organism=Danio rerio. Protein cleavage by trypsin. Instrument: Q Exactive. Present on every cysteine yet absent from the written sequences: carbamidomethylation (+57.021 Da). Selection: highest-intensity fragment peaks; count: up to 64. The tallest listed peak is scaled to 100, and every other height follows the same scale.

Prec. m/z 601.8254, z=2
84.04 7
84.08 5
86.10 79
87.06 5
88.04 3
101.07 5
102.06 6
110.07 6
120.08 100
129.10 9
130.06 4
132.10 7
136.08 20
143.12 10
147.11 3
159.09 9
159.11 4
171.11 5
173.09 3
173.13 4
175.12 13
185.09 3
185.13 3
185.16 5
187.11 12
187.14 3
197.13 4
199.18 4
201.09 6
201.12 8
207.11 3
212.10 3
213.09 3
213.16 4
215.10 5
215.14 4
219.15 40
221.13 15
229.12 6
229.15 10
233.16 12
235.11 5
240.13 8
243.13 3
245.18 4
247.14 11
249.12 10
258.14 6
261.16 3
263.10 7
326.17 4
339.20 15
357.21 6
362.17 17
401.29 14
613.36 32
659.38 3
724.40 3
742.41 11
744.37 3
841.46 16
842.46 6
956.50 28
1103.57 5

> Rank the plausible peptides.
1. VFDVEPDLIR [0.99]

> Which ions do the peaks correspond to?
175.12 y1, 401.29 y3, 613.36 y5, 742.41 y6, 956.50 y8, 1103.57 y9, 247.14 b2, 362.17 b3, 724.40 y6-H2O, 219.15 a2, 185.09 PD-CO internal, 187.11 DV-CO internal, 201.12 VE-CO internal, 213.09 PD internal, 215.10 DV internal, 229.12 VE internal, 235.11 FD-CO internal, 263.10 FD internal, 326.17 VEP internal, 84.04 immonium E-H2O, 86.10 immonium L/I, 88.04 immonium D, 102.06 immonium E, 120.08 immonium F

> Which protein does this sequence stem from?
Uncharacterized protein LOC619255 precursor (cndp1, A0A8M1P6T9), residues 419 to 428.

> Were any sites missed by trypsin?
No, none.

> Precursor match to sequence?
m/z (calc) = 601.8244; error = +1.6 ppm.

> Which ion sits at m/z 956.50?
The ion y8 accounts for m/z 956.50: the last 8 residues (DVEPDLIR), charge 1+.